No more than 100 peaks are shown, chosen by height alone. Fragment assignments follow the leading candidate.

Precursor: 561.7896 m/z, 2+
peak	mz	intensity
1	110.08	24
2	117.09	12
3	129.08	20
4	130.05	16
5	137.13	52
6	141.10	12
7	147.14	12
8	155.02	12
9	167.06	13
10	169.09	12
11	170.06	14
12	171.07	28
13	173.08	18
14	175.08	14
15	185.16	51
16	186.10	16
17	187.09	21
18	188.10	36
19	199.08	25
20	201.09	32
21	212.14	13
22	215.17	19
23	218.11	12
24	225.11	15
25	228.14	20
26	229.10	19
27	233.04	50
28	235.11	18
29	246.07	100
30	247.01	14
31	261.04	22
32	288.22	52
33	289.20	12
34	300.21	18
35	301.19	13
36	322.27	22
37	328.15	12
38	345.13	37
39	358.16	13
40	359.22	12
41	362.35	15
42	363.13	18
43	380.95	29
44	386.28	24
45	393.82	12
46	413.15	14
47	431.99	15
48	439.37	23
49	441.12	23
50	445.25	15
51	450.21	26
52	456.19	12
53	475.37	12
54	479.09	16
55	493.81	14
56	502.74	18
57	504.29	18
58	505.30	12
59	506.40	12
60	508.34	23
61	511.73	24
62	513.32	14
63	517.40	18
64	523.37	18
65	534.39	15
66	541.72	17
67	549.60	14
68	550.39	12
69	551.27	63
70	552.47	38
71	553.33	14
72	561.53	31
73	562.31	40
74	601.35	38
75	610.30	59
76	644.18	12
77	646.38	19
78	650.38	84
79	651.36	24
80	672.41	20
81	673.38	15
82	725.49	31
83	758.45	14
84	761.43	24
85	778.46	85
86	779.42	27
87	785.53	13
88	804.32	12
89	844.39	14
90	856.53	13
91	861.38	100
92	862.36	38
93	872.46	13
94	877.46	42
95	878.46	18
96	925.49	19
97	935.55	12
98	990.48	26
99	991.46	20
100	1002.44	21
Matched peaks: b2 (246.07), y6 (778.46), y5 (650.38), y4 (551.27), y1 (185.16), y7 (877.46), b3 (345.13), y6 iso1 (779.42), y3 (450.21), immonium H (110.08), y5 iso1 (651.36), y7^2 (439.37), y2 (322.27), b2-H2O (228.14), y8 (991.46), y7 iso1 (878.46), y1-H2O (167.06), b4-NH3 (456.19), a2 (218.11), b3-NH3 (328.15)
Leading candidate: MNVQVTQHR(+10.01)
Estimated confidence: 0.99
Elemental formula: C39[13C]6H77N13[15N]4O14S | Monoisotopic mass: 1121.5639 Da | Mass error: +0.6 ppm | Precursor neutral mass: 1121.565 Da | Order taken from the database: none

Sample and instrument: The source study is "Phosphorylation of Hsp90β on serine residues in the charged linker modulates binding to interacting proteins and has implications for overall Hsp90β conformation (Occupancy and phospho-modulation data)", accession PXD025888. The sample comes from Homo sapiens. Instrument of acquisition: Orbitrap Fusion. Low-resolution MS/MS; allow 0.5 m/z on fragment masses.